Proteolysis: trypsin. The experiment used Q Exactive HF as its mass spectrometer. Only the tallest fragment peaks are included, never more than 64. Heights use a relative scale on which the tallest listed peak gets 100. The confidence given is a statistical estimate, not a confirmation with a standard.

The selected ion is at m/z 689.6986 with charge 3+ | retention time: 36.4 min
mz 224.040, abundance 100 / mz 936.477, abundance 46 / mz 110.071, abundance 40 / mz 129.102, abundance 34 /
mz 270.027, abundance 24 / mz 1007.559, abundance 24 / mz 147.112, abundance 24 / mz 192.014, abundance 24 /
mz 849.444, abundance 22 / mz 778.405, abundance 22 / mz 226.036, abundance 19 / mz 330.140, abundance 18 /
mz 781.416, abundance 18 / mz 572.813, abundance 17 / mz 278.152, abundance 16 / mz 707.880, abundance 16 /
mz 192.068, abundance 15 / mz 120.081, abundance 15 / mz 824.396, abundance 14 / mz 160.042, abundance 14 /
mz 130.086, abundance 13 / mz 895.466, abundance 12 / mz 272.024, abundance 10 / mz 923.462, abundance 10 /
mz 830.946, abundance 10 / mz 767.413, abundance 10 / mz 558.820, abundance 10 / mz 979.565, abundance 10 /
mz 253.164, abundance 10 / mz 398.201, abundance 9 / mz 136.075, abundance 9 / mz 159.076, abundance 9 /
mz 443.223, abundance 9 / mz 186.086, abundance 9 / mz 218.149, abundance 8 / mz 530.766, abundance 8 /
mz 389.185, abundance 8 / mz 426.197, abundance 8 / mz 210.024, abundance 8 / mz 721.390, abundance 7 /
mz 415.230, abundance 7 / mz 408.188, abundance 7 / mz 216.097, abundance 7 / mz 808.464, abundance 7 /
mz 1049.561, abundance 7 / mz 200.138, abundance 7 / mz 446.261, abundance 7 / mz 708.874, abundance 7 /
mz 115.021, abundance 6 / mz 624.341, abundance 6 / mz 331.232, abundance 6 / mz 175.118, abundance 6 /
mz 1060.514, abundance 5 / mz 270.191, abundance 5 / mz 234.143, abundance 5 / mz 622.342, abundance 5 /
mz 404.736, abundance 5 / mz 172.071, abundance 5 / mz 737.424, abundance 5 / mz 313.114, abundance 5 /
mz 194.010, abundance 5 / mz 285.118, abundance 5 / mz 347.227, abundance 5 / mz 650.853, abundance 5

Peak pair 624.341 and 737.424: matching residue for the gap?
The gap is 113.083, which matches leucine or isoleucine (L/I), residue mass 113.084.

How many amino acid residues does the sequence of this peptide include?
The peptide is 20 residues long.

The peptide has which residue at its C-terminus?
Residue: lysine (K).

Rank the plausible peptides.
* LRPGAELAAGAHVGNFVEMK | 0.99

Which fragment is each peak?
110.071 imm(H), 120.081 imm(F), 129.102 y1-H2O, 130.086 y1-NH3, 147.112 y1, 175.118 b3-H2O^2+, 253.164 b2-NH3, 270.191 b2, 278.152 y2, 389.185 y3-H2O, 404.736 b8^2+, 530.766 y9^2+, 572.813 b12^2+, 622.342 b13^2+, 624.341 b6, 650.853 b14^2+, 707.880 b15^2+, 737.424 b7, 781.416 b16^2+, 808.464 b8, 824.396 y7, 830.946 b17^2+, 895.466 b18^2+, 923.462 y8, 979.565 a11, 1007.559 b11, 1060.514 y9

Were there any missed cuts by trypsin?
Missed sites: 0.

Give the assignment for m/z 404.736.
mz=404.736; ion=b8^2+; description=the first 8 residues (LRPGAELA), charge 2+